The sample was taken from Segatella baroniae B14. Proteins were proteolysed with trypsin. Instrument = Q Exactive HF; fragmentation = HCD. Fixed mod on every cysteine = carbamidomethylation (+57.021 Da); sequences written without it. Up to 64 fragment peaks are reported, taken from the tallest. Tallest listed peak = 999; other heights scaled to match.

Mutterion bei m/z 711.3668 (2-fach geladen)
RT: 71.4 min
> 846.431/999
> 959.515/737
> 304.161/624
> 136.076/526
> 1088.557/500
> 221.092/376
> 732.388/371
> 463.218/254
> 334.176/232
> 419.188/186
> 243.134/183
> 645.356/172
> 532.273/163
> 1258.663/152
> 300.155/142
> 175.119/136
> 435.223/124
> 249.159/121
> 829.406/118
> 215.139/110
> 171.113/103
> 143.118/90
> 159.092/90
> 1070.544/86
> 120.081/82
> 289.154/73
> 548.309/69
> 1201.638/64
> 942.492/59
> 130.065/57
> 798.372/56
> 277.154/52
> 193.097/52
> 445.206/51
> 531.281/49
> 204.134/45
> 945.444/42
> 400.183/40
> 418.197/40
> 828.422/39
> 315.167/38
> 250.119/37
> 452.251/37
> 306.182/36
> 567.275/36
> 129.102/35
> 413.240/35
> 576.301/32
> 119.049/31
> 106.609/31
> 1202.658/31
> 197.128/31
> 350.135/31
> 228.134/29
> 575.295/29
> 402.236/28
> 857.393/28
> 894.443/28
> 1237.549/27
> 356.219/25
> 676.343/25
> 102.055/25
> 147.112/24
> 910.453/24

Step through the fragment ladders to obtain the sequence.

Precursor neutral mass is 1420.719 Da (m/z 711.3668, charge state 2+).

The y series goes from the C-terminus, and its starting value is water plus a proton (19.018):
y1 175.119: +156.101 = R
y2 304.161: +129.042 = E
y3 419.188: +115.027 = D
y4 532.273: +113.085 = L/I
y5 645.356: +113.083 = L/I
y6 732.388: +87.032 = S
y7 846.431: +114.043 = N
y8 959.515: +113.084 = L/I
y9 1088.557: +129.042 = E
y10 1201.638: +113.081 = L/I
y11 1258.663: +57.025 = G
From the end of the y ladder to the whole peptide (MH+): 163.06 = Y

Here is the b series, read from the N-terminus and starting from a proton (1.007):
b2 221.092: +220.085 = possibly G + Y (order not shown)
b3 334.176: +113.084 = L/I
b4 463.218: +129.042 = E
b5 576.301: +113.083 = L/I

Peptide: YGLEINSLIDER | calculated mass: 1420.720 Da. The masses do not tell L from I, so that choice is not read from the ladders.

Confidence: confident
Assigned peaks: 102.055: immonium E | 136.076: immonium Y | 143.118: int. GL-CO | 171.113: int. GL | 175.119: y1 | 193.097: a2 | 215.139: int. LE-CO | 221.092: b2 | 228.134: int. IN | 243.134: int. LE | 300.155: int. GLE | 304.161: y2 | 306.182: a3 | 315.167: int. INS | 334.176: b3 | 356.219: int. LEI | 413.240: int. GLEI | 419.188: y3 | 435.223: a4 | 445.206: b4-H2O | 463.218: b4 | 532.273: y4 | 548.309: a5 | 576.301: b5 | 645.356: y5 | 732.388: y6 | 828.422: y7-H2O | 829.406: y7-NH3 | 846.431: y7 | 942.492: y8-NH3 | 959.515: y8 | 1070.544: y9-H2O | 1088.557: y9 | 1201.638: y10 | 1258.663: y11
Probably co-isolated: SVRPQDDFYEFATGGWQK [z=3] - 147.112: y1 | 575.295: y5 | 676.343: y6 | 798.372: b7 | 894.443: y8 | 945.444: b8 | 1237.549: b10